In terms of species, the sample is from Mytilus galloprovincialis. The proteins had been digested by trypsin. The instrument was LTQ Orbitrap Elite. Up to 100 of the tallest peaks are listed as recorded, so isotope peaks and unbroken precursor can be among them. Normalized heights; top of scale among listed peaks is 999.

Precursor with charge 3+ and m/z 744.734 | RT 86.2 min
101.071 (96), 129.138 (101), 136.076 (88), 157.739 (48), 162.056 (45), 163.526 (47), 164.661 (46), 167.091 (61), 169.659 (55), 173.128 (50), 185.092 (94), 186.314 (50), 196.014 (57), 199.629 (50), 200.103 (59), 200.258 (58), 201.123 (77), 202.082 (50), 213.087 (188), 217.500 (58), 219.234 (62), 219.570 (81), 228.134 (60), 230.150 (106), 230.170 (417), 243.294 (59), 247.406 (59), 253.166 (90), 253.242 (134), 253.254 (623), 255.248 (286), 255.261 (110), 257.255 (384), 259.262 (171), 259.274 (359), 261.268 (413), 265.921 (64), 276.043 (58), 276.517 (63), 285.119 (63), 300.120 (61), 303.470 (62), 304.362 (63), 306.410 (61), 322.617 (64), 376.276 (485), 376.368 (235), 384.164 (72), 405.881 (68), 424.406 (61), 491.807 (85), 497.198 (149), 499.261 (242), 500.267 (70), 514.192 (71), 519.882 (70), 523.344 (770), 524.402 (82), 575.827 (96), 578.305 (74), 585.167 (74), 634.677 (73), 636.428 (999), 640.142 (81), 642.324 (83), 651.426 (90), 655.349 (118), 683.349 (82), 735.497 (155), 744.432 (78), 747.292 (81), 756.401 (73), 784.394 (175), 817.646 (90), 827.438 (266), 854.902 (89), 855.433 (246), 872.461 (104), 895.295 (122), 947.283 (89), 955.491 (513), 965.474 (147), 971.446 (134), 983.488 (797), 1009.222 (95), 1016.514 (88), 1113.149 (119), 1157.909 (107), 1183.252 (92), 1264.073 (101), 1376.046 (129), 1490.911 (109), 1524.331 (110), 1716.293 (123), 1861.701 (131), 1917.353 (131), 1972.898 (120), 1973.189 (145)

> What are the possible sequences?
IRDNPSTAQPDSNTVIFK[+229.1629]
P(correct): 0.99

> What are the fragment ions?
636.428 (y3) | 983.488 (b9) | 523.344 (y2) | 955.491 (a9) | 376.276 (y1) | 230.170 (cleaved tag) | 827.438 (a8) | 855.433 (b8) | 499.261 (b4) | 784.394 (b7) | 735.497 (y4) | 965.474 (b9-H2O) | 655.349 (a6) | 129.138 (tag reporter) | 101.071 (Q immonium) | 253.166 (b2-NH3) | 683.349 (b6) | 578.305 (b5-H2O) | 756.401 (a7) | 500.267 (b4+i) | 300.120 (int(PDS))

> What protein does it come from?
Uncharacterized protein (MGAL_10B016072, A0A8B6FQ26), residues 96 to 113.

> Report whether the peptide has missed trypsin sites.
The missed-cleavage count is 1, with no cut after R2.

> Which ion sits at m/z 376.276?
Peak m/z 376.276 -> y1: the last residue (K), charge 1+.

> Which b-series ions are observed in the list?
b4, b6, b7, b8 and b9.